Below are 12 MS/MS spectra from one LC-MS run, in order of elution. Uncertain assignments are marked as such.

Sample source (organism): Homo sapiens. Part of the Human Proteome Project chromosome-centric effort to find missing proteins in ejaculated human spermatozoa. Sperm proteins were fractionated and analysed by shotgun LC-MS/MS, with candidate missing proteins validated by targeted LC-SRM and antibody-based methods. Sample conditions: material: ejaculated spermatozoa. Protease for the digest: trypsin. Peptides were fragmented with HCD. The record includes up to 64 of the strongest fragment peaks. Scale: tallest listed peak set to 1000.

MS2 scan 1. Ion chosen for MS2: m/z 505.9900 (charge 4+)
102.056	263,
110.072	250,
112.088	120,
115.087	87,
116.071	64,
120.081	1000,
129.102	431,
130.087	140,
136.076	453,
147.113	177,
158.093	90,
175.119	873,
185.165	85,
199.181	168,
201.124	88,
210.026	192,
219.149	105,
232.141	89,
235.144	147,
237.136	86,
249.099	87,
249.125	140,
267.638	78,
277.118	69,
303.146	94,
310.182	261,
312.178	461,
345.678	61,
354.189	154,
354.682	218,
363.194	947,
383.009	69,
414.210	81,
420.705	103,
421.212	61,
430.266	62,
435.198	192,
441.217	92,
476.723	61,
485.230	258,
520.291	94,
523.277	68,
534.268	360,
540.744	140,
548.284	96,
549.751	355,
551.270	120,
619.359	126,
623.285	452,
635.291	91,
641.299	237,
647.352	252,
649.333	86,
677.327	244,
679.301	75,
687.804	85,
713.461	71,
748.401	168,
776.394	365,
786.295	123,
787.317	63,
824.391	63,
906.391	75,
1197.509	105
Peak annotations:
- 175.119: y1 +R
- 312.178: y2 +H
- 441.217: y3 +E
- 363.194: y5^2+ +QR
- 420.705: y6^2+ +D
- 485.230: y7^2+ +E
- 549.751: y8^2+ +E
- 623.285: y9^2+ +F
- 687.804: y10^2+ +E
- 641.299: y14^3+
- 534.268: b4
- 267.638: b4^2+
- 647.352: b5 +L
- 776.394: b6 +E
- 158.093: y1-NH3
- 354.189: y5-H2O^2+
- 354.682: y5-NH3^2+
- 540.744: y8-H2O^2+
- 235.144: a2
- 619.359: a5
- 748.401: a6
- 249.125: internal-EF-CO
- 277.118: internal-EF
- 414.210: internal-QRE
- 435.198: internal-YRD
- 548.284: internal-YRDL
- 551.270: internal-QREH
- 102.056: imm(E)
- 110.072: imm(H)
- 112.088: imm(R-NH3)
- 120.081: imm(F)
- 136.076: imm(Y)
Matches: {"VYRDLEFEEDQREHR": "99%"}
Molecular formula: C86H129N27O30

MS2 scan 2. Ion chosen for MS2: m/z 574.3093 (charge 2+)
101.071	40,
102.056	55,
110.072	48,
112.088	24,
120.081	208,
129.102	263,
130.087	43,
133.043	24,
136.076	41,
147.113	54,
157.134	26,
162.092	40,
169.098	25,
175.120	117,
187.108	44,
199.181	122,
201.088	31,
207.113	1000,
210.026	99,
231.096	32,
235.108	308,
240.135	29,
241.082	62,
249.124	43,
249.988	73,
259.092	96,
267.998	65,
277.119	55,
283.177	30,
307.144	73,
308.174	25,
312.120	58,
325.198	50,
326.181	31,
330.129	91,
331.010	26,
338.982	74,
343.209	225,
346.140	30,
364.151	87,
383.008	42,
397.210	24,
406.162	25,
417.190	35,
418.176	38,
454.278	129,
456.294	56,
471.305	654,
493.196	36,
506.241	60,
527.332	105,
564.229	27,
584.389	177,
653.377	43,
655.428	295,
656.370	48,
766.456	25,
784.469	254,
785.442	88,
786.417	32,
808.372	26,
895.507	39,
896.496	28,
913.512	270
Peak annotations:
- 147.113: y1 +K
- 471.305: y4 +PAR
- 584.389: y5 +I
- 655.428: y6 +A
- 784.469: y7 +E
- 913.512: y8 +E
- 235.108: b2 +SF
- 364.151: b3 +E
- 493.196: b4 +E
- 564.229: b5 +A
- 129.102: y1-H2O
- 130.087: y1-NH3
- 454.278: y4-NH3
- 766.456: y7-H2O
- 895.507: y8-H2O
- 346.140: b3-H2O
- 207.113: a2
- 169.098: internal-PA
- 201.088: internal-EA
- 231.096: internal-EE-CO
- 241.082: internal-EE-H2O
- 249.124: internal-FE-CO
- 259.092: internal-EE
- 277.119: internal-FE
- 312.120: internal-EEA-H2O
- 325.198: internal-PAR
- 330.129: internal-EEA
- 406.162: internal-FEE
- 102.056: imm(E)
- 112.088: imm(R-NH3)
- 120.081: imm(F)
Matches: {"SFEEAIPARK": "99%"}
Molecular formula: C51H82N14O16

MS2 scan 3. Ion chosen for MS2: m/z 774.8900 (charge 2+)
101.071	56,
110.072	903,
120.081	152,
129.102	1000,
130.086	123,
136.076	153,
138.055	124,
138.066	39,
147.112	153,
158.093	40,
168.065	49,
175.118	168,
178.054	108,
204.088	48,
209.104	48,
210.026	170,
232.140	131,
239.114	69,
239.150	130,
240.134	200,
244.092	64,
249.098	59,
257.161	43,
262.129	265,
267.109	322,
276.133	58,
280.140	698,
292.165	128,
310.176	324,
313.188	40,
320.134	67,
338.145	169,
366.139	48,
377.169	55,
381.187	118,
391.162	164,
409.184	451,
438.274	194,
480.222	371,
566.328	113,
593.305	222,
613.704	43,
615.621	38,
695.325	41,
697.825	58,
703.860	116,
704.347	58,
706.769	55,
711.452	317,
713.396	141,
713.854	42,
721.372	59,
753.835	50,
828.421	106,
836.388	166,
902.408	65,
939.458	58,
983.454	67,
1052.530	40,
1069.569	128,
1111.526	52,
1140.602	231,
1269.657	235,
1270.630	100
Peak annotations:
- 147.112: y1 +K
- 310.176: y2 +Y
- 438.274: y3 +K
- 566.328: y4 +Q
- 713.396: y5 +F
- 828.421: y6 +D
- 1069.569: y8 +LQ
- 1140.602: y9 +A
- 1269.657: y10 +E
- 703.860: y11^2+ +H
- 280.140: b3 +AAH
- 409.184: b4 +E
- 480.222: b5 +A
- 593.305: b6 +L
- 721.372: b7 +Q
- 836.388: b8 +D
- 983.454: b9 +F
- 1111.526: b10 +Q
- 129.102: y1-H2O
- 130.086: y1-NH3
- 292.165: y2-H2O
- 939.458: y7-NH3
- 1052.530: y8-NH3
- 262.129: b3-H2O
- 704.347: b7-NH3
- 381.187: a4
- 209.104: internal-AH
- 239.114: internal-HE-CO
- 244.092: internal-QD
- 249.098: internal-HE-H2O
- 257.161: internal-QK
- 267.109: internal-HE
- 276.133: internal-FQ
- 313.188: internal-ALQ
- 320.134: internal-AHE-H2O
- 338.145: internal-AHE
- 391.162: internal-QDF
- 101.071: imm(Q)
- 110.072: imm(H)
- 120.081: imm(F)
- 136.076: imm(Y)
Matches: {"AAHEALQDFQKYK": "90%"}
Molecular formula: C70H105N19O21

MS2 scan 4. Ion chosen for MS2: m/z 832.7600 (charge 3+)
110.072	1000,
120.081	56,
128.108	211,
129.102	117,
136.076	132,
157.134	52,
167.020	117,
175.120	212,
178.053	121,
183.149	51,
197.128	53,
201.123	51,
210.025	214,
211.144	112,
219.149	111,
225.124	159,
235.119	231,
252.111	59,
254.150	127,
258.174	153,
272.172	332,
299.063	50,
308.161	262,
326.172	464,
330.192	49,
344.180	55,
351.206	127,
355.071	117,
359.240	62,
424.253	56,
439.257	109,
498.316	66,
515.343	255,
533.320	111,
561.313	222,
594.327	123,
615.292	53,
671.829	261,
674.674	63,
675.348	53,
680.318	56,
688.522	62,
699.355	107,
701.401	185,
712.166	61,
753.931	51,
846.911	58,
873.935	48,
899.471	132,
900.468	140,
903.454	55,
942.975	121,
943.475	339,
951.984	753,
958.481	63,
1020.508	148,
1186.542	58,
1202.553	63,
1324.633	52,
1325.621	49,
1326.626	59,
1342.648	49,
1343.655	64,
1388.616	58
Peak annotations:
- 175.120: y1 +R
- 515.343: y4 +LRA
- 258.174: y4^2+
- 701.401: y6 +AD
- 351.206: y6^2+
- 1342.648: y11
- 671.829: y11^2+
- 846.911: y14^2+ +VNH
- 903.454: y15^2+ +I
- 951.984: y16^2+ +P
- 1020.508: y17^2+ +H
- 344.180: b3 +[+42.0106]-LST
- 594.327: b5 +LH
- 498.316: y4-NH3
- 1324.633: y11-H2O
- 1325.621: y11-NH3
- 942.975: y16-H2O^2+
- 943.475: y16-NH3^2+
- 225.124: b2-H2O
- 326.172: b3-H2O
- 439.257: b4-H2O
- 128.108: a1
- 183.149: internal-PI-CO
- 211.144: internal-PI
- 235.119: internal-HP
- 252.111: internal-NH
- 424.253: internal-PIVN
- 561.313: internal-PIVNH
- 110.072: imm(H)
- 136.076: imm(Y)
- 1326.626: y11-NH3 isotope
- 1343.655: y11 isotope
Matches: {"[+42.0106]-LSTLHPIVNHPHYEDADLRAR": "90%"}
Molecular formula: C110H170N34O33

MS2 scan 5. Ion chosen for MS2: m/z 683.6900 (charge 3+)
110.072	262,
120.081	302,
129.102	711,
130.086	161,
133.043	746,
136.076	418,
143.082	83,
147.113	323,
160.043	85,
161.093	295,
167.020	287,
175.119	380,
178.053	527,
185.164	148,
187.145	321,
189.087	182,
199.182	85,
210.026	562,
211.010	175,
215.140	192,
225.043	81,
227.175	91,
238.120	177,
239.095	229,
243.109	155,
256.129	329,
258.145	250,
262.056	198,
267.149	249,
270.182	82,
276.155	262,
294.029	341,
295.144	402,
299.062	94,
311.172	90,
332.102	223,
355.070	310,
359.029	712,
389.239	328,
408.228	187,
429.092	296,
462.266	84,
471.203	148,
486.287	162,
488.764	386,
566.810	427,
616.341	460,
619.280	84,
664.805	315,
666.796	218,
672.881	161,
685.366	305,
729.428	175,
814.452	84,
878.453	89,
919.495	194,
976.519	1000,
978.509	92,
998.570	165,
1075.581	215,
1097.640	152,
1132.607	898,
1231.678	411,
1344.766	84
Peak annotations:
- 175.119: y1 +R
- 462.266: y4 +SLS
- 919.495: y9
- 976.519: y10 +G
- 488.764: y10^2+
- 1075.581: y11 +V
- 1132.607: y12 +G
- 566.810: y12^2+
- 1231.678: y13 +V
- 616.341: y13^2+
- 1344.766: y14 +L
- 672.881: y14^2+
- 729.428: y15^2+ +L
- 189.087: b2 +TS
- 161.093: a2
- 243.109: internal-GNA
- 270.182: internal-LVG
- 332.102: internal-C[+57.0215]GN
- 133.043: imm(C(cam))
Matches: {"TSC[+57.0215]GNALLVGVGGSGKQSLSR isolated at M+1": "90%"}
Molecular formula: C83H146N28O30S

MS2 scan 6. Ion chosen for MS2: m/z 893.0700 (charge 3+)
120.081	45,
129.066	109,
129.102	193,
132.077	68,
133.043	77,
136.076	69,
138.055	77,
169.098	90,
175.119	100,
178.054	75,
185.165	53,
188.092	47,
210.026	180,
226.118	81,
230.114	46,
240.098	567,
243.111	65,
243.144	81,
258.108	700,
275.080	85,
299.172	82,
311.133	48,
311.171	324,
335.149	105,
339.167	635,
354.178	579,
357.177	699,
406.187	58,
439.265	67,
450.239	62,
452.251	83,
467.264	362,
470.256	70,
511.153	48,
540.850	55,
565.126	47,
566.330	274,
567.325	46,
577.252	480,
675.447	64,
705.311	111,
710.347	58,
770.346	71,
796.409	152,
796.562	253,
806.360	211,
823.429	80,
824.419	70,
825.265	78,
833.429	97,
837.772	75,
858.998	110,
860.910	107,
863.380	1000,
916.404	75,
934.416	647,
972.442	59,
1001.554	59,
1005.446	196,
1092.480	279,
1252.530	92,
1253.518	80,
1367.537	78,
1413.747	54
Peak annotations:
- 175.119: y1 +R
- 335.149: y2 +C[+57.0215]
- 406.187: y3 +A
- 577.252: y5 +GN
- 705.311: y6 +Q
- 806.360: y7 +T
- 863.380: y8 +G
- 934.416: y9 +A
- 1005.446: y10 +A
- 1092.480: y11 +S
- 1367.537: y13 +DC[+57.0215]
- 258.108: b2 +EQ
- 357.177: b3 +V
- 470.256: b4 +L
- 823.429: b8
- 916.404: y9-H2O
- 240.098: b2-H2O
- 339.167: b3-H2O
- 452.251: b4-H2O
- 230.114: a2
- 129.066: internal-AG
- 169.098: internal-PA
- 226.118: internal-PAG
- 243.111: internal-GNA
- 275.080: internal-NC[+57.0215]
- 299.172: internal-GQI
- 354.178: internal-PAGQ
- 467.264: internal-PAGQI
- 566.330: internal-PAGQIV
- 133.043: imm(C(cam))
Matches: {"EQVLPAGQIVNC[+57.0215]DC[+57.0215]SAAGTQGNAC[+57.0215]R isolated at M+1": "90%"}
Molecular formula: C105H174N36O40S3

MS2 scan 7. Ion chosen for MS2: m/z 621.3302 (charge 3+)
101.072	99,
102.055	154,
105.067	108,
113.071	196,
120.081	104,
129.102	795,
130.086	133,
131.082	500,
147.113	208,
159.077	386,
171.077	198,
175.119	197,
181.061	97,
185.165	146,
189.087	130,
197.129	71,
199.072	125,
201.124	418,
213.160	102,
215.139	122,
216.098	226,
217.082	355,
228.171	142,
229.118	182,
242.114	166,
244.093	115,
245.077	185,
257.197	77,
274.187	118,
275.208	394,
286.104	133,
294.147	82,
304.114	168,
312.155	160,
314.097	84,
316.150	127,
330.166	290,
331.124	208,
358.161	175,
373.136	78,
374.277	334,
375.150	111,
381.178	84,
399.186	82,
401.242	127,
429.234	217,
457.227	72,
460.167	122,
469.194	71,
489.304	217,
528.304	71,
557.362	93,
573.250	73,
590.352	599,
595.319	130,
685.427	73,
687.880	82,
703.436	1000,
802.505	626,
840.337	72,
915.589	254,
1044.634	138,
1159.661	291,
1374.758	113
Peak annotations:
- 147.113: y1 +K
- 275.208: y2 +K
- 374.277: y3 +V
- 489.304: y4 +D
- 590.352: y5 +T
- 703.436: y6 +L
- 802.505: y7 +V
- 915.589: y8 +L
- 1044.634: y9 +E
- 1159.661: y10 +D
- 1374.758: y12 +SQ
- 687.880: y12^2+
- 159.077: b2 +AS
- 375.150: b4 +TD
- 129.102: y1-H2O
- 130.086: y1-NH3
- 257.197: y2-H2O
- 685.427: y6-H2O
- 242.114: b3-H2O
- 131.082: a2
- 171.077: internal-ST-H2O
- 185.165: internal-LV-CO
- 189.087: internal-ST
- 197.129: internal-LT-H2O
- 199.072: internal-TD-H2O
- 201.124: internal-LS
- 213.160: internal-LV
- 215.139: internal-LT
- 216.098: internal-SQ
- 217.082: internal-TD
- 228.171: internal-VK
- 229.118: internal-DL
- 244.093: internal-QD
- 245.077: internal-DE
- 286.104: internal-STD-H2O
- 304.114: internal-STD
- 312.155: internal-TDL-H2O
- 316.150: internal-DLS
- 330.166: internal-TDL
- 331.124: internal-SQD
- 358.161: internal-DEL
- 373.136: internal-QDE
- 429.234: internal-VLTD
- 457.227: internal-DELV
- 460.167: internal-SQDE
- 101.072: imm(Q)
- 102.055: imm(E)
Matches: {"ASTDLSQDELVLTDVKK": "99%"}
Molecular formula: C79H136N20O31

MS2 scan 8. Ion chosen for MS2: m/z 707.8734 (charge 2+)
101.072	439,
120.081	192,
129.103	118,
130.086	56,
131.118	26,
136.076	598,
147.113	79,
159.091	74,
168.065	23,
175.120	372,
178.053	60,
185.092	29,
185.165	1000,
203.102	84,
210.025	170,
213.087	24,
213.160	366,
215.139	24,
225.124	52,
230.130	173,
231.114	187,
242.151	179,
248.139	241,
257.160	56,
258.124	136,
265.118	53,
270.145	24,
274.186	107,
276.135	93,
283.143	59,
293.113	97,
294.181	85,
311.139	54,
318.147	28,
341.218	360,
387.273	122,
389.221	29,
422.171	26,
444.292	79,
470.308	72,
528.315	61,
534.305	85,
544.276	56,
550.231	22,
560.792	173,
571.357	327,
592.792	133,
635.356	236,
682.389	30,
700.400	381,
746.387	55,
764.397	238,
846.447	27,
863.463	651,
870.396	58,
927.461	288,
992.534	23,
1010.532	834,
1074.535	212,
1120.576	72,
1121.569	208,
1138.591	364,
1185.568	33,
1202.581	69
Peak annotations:
- 175.120: y1 +R
- 274.186: y2 +V
- 387.273: y3 +L
- 534.305: y4 +M[+15.9949]
- 635.356: y5 +T
- 764.397: y6 +E
- 927.461: y7 +Y
- 1074.535: y8 +F
- 1202.581: y9 +Q
- 213.160: b2 +VI
- 341.218: b3 +Q
- 257.160: y2-NH3
- 470.308: y4-CH4SO
- 571.357: y5-CH4SO
- 700.400: y6-CH4SO
- 746.387: y6-H2O
- 863.463: y7-CH4SO
- 1010.532: y8-CH4SO
- 1138.591: y9-CH4SO
- 1185.568: y9-NH3
- 592.792: y9-H2O^2+
- 185.165: a2
- 242.151: internal-IQ
- 248.139: internal-QF-CO
- 265.118: internal-YE-CO
- 276.135: internal-QF
- 283.143: internal-FY-CO
- 293.113: internal-YE
- 311.139: internal-FY
- 389.221: internal-IQF
- 101.072: imm(Q)
- 120.081: imm(F)
- 136.076: imm(Y)
Matches: {"VIQFYETM[+15.9949]LVR": "99%"}
Molecular formula: C65H103N15O18S

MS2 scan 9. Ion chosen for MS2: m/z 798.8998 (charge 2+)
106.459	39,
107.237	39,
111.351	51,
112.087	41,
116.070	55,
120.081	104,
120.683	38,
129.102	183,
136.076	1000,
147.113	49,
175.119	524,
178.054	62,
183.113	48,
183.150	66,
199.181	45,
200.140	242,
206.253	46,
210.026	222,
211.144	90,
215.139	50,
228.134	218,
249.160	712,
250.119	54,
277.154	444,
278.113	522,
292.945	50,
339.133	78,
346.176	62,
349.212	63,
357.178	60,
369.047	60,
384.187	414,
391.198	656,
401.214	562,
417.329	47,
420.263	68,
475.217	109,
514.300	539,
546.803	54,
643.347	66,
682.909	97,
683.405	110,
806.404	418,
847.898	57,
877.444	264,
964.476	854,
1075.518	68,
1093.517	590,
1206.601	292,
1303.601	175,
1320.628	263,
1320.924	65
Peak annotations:
- 175.119: y1 +R
- 401.214: y3 +PE
- 514.300: y4 +L
- 643.347: y5 +E
- 806.404: y6 +Y
- 877.444: y7 +A
- 964.476: y8 +S
- 1093.517: y9 +E
- 1206.601: y10 +L
- 1320.628: y11 +N
- 277.154: b2 +IY
- 391.198: b3 +N
- 384.187: y3-NH3
- 1075.518: y9-H2O
- 1303.601: y11-NH3
- 249.160: a2
- 183.150: internal-LP-CO
- 200.140: internal-NL-CO
- 211.144: internal-LP
- 228.134: internal-NL
- 250.119: internal-YN-CO
- 278.113: internal-YN
- 357.178: internal-NLE
- 112.087: imm(R-NH3)
- 136.076: imm(Y)
Matches: {"IYNLESAYELPER": "99%"}
Molecular formula: C72H109N17O24

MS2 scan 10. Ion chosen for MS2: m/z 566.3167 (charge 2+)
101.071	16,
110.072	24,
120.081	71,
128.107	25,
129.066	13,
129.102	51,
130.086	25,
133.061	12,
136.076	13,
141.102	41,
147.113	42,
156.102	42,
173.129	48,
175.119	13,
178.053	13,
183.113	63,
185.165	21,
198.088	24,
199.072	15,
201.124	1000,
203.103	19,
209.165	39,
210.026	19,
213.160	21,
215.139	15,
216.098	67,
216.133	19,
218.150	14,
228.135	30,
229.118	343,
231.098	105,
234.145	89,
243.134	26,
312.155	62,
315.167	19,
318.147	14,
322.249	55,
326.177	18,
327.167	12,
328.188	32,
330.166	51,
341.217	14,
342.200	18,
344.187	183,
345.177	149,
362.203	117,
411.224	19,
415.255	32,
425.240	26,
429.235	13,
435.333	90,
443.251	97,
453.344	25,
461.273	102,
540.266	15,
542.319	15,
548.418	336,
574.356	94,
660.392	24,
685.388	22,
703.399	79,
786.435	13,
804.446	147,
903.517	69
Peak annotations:
- 147.113: y1 +K
- 234.145: y2 +S
- 362.203: y3 +Q
- 461.273: y4 +V
- 574.356: y5 +L
- 703.399: y6 +E
- 804.446: y7 +T
- 903.517: y8 +V
- 229.118: b2 +DI
- 328.188: b3 +V
- 429.235: b4 +T
- 129.102: y1-H2O
- 130.086: y1-NH3
- 216.133: y2-H2O
- 345.177: y3-NH3
- 685.388: y6-H2O
- 786.435: y7-H2O
- 443.251: y8-H2O^2+
- 411.224: b4-H2O
- 540.266: b5-H2O
- 201.124: a2
- 185.165: internal-IV-CO
- 198.088: internal-QS-H2O
- 203.103: internal-TE-CO
- 213.160: internal-IV
- 215.139: internal-EL-CO
- 216.098: internal-QS
- 228.135: internal-VQ
- 231.098: internal-TE
- 243.134: internal-EL
- 312.155: internal-VTE-H2O
- 315.167: internal-VQS
- 330.166: internal-VTE
- 341.217: internal-LVQ
- 342.200: internal-ELV
- 101.071: imm(Q)
Matches: {"DIVTELVQSK": "99%"}
Molecular formula: C49H86N12O18

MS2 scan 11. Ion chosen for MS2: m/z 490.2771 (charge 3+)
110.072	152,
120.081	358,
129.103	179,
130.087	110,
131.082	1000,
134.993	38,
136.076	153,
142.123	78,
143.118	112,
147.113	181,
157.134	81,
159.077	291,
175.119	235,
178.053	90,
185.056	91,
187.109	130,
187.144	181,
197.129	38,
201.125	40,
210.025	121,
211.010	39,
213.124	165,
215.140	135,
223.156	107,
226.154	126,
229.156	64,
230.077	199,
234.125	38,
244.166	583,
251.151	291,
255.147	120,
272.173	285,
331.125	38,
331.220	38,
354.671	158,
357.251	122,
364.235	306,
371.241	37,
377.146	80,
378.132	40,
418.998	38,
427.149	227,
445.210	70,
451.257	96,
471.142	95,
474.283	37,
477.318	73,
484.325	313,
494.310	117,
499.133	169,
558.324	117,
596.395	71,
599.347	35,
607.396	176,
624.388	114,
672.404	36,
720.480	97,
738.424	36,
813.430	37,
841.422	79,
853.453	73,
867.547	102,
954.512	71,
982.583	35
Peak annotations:
- 147.113: y1 +K
- 244.166: y2 +P
- 357.251: y3 +L
- 494.310: y4 +H
- 607.396: y5 +L
- 720.480: y6 +L
- 867.547: y7 +F
- 982.583: y8 +N[+0.9840]
- 159.077: b2 +SA
- 129.103: y1-H2O
- 130.087: y1-NH3
- 226.154: y2-H2O
- 131.082: a2
- 331.125: internal-TNN[+0.9840]
- 364.235: internal-LLH
- 377.146: internal-NN[+0.9840]F
- 477.318: internal-LLHL
- 110.072: imm(H)
- 120.081: imm(F)
Matches: {"SAITNN[+0.9840]FLLHLPK": "75%", "SAITN[+0.9840]NFLLHLPK": "20%"}

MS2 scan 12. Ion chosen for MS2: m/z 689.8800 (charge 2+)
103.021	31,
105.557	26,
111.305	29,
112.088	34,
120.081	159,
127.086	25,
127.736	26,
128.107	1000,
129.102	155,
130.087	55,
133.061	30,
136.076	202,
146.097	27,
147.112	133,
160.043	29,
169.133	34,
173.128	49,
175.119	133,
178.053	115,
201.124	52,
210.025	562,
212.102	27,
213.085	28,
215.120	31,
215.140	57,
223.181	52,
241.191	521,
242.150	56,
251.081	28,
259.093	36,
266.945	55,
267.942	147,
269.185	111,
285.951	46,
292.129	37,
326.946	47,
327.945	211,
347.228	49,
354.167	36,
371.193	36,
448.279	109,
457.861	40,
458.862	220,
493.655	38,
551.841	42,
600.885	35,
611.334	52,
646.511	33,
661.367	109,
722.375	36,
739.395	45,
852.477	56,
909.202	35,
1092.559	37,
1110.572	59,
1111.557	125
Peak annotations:
- 147.112: y1 +K
- 347.228: y3 +SI
- 448.279: y4 +T
- 611.334: y5 +Y
- 739.395: y6 +Q
- 852.477: y7 +I
- 1110.572: y9 +EE
- 269.185: b2 +[+42.0106]-LI
- 129.102: y1-H2O
- 130.087: y1-NH3
- 722.375: y6-NH3
- 1092.559: y9-H2O
- 128.107: a1
- 241.191: a2
- 173.128: internal-SI-CO
- 201.124: internal-SI
- 242.150: internal-IQ
- 259.093: internal-EE
- 292.129: internal-QY
- 371.193: internal-EIQ
- 136.076: imm(Y)
Matches: {"[+42.0106]-LIEEIQYTSIK": "99%"}
Molecular formula: C63H103N13O21